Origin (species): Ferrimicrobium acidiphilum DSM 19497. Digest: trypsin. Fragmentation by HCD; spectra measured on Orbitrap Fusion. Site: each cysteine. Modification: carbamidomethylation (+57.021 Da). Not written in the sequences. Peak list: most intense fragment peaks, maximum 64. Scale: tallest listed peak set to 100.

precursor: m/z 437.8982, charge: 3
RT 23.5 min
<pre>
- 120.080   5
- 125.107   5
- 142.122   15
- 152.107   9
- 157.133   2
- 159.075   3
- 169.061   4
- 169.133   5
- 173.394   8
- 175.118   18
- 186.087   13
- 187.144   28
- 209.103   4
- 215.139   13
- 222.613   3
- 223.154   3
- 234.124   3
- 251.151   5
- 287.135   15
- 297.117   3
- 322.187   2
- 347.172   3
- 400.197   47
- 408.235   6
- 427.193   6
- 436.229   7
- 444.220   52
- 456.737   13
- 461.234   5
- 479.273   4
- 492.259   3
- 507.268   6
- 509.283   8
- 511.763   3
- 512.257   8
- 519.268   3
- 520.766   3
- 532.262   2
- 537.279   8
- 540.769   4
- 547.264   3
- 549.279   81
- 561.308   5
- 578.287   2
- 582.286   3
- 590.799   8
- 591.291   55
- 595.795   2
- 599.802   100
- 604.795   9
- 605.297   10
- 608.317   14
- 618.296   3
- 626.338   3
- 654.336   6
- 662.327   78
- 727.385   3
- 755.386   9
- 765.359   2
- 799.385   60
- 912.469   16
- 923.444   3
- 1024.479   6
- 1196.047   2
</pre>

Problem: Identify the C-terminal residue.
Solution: That is arginine (R).

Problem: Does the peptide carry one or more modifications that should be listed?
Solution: No, there is none to report.

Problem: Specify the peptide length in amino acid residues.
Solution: The peptide is 12 residues long.

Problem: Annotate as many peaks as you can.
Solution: 175.118 (y1 +R), 347.172 (y3 +GD), 444.220 (y4 +P), 222.613 (y4++), 591.291 (y5 +F), 662.327 (y6 +A), 799.385 (y7 +H), 400.197 (y7++), 912.469 (y8 +L), 456.737 (y8++), 520.766 (y9++ +Q), 549.279 (y10++ +G), 599.802 (y11++ +T), 215.139 (b2 +LT), 427.193 (y4-NH3), 511.763 (y9-H2O++), 512.257 (y9-NH3++), 540.769 (y10-NH3++), 590.799 (y11-H2O++), 187.144 (a2), 159.075 (internal TG), 186.087 (internal GQ), 209.103 (internal HA), 223.154 (internal LH-CO), 251.151 (internal LH), 287.135 (internal TGQ), 322.187 (internal LHA), 436.229 (internal GQLH), 120.080 (immonium F)

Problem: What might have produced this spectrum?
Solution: {"LTGQLHAFPGDR": "99%"}

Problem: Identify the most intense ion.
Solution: The peak at m/z 599.802 belongs to y11++, i.e. the last 11 residues (TGQLHAFPGDR), charge 2+.

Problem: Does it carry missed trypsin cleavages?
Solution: No.

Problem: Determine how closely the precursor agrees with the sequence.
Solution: By calculation the m/z is 437.8983, which means an error of -0.3 ppm.